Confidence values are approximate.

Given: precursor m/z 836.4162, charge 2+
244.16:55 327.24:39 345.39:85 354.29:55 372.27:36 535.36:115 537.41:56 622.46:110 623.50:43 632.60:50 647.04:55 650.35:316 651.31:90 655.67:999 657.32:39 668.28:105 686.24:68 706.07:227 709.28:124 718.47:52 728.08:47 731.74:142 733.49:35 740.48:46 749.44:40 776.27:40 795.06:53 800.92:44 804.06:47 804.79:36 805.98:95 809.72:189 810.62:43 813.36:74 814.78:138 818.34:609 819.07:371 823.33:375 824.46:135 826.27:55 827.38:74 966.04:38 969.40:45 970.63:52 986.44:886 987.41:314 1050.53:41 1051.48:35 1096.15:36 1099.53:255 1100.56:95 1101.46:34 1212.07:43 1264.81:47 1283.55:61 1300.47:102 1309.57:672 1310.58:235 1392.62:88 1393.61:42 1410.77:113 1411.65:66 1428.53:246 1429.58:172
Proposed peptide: SSTSPLLYNSSYQPK - 0.65; alternatively SSSTPLLYNSSYQPK - 0.20
Peak annotations under the best match:
244.16	y2
372.27	y3
535.36	y4
622.46	y5
709.28	y6
823.33	y7
986.44	y8
1099.53	y9
1309.57	y11
655.67	y11++
749.44	y13++
686.24	b7
1050.53	b10
1300.47	b12
1428.53	b13
969.40	y8-NH3
668.28	b7-H2O
1283.55	b12-NH3
827.38	precursor-H2O++
623.50	y5 M+1
824.46	y7 M+1
987.41	y8 M+1
1051.48	b10 M+1
1100.56	y9 M+1
1310.58	y11 M+1
1429.58	b13 M+1

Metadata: The sample was taken from Serendipita vermifera MAFF 305830. Conditions of this sample: method: 2D LC-MS/MS, LTQ Orbitrap. Enzyme used for proteolysis: trypsin. Low-resolution MS/MS; allow 0.5 m/z on fragment masses.